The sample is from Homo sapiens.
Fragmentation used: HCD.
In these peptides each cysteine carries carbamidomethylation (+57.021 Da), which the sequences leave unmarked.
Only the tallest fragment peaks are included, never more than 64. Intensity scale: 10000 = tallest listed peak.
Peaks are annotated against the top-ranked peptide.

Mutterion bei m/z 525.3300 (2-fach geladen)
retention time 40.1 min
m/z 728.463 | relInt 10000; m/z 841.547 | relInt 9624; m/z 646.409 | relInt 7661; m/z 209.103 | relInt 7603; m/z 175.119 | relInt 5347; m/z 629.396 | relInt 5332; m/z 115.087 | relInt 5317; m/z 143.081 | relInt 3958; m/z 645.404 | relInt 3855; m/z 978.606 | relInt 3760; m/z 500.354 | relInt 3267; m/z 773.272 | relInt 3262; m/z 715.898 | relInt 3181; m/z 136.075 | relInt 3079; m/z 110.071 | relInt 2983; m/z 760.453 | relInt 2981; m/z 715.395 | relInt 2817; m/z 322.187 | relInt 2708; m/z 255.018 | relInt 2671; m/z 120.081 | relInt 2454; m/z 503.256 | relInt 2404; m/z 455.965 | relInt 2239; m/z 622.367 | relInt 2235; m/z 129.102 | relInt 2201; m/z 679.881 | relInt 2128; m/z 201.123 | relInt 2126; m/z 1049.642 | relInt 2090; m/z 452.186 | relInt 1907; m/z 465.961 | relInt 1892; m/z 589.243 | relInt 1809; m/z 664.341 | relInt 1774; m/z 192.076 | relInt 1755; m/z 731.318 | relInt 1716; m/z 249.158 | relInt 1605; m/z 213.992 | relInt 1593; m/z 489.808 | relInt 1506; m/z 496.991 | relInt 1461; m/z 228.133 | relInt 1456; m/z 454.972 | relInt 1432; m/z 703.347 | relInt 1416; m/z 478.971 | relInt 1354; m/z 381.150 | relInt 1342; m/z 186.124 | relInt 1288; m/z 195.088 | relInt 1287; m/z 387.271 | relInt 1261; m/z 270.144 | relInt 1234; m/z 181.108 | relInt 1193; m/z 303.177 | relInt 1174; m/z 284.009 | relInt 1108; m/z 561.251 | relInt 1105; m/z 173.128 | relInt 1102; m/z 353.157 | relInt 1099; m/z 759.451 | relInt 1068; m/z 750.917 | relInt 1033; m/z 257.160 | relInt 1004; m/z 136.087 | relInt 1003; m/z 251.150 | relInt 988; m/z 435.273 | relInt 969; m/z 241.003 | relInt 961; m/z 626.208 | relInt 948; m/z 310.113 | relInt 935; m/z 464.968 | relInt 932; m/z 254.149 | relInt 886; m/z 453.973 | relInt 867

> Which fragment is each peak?
175.12 y1, 387.27 y3, 500.35 y4, 629.40 y5, 728.46 y6, 841.55 y7, 978.61 y8, 489.81 y8^2, 209.10 b2, 322.19 b3, 257.16 y2-NH3, 181.11 a2, 1049.64 parent, 110.07 imm(H)

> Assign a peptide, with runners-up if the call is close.
AHIVELLVR, probability 90%